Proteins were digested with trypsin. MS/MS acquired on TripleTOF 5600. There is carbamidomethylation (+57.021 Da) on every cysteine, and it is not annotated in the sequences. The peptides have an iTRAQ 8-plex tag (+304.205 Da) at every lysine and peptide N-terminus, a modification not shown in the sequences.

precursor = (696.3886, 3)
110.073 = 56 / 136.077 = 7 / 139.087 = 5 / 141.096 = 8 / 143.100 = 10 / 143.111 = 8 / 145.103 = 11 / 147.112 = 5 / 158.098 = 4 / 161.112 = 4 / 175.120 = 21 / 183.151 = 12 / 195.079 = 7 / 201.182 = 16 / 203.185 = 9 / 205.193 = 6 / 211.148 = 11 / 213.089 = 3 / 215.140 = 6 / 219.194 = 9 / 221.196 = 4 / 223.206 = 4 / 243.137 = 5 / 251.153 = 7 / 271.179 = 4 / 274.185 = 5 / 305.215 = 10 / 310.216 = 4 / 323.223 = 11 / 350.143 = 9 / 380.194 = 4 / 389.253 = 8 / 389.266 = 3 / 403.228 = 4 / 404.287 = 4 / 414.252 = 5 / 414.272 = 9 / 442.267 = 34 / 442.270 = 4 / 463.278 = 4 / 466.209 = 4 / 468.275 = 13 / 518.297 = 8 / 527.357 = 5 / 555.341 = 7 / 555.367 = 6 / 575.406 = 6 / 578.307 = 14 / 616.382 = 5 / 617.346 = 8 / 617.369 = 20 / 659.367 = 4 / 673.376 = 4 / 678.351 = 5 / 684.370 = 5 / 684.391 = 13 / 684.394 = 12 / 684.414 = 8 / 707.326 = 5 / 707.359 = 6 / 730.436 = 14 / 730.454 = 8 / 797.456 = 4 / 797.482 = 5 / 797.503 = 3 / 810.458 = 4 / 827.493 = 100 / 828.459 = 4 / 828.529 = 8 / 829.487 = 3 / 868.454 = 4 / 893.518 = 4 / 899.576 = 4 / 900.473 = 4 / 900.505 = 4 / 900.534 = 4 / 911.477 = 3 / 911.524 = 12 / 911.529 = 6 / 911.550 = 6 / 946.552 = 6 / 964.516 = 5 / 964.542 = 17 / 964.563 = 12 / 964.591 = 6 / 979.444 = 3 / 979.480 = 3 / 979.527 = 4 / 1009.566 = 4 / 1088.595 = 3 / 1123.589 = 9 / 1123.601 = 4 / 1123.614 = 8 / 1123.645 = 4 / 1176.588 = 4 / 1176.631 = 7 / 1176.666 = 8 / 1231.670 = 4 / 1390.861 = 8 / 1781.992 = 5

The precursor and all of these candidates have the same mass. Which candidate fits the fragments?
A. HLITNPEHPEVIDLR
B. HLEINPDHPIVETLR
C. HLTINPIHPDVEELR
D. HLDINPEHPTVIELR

The answer is B, HLEINPDHPIVETLR.

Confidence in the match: 99%
Identified fragments: {"immonium H": 110.073, "y1": 175.120, "y2-NH3": 271.179, "internal-PDH": 350.143, "y3": 389.253, "y7++": 414.252, "a1": 414.272, "b1": 442.270, "y4": 518.297, "a2": 527.357, "y5": 617.369, "b3": 684.394, "y6": 730.454, "b4": 797.482, "y7-NH3": 810.458, "y7": 827.493, "b5-H2O": 893.518, "b13++": 900.473, "b5": 911.524, "y8-H2O": 946.552, "y8": 964.563, "b7": 1123.601, "y10": 1176.631}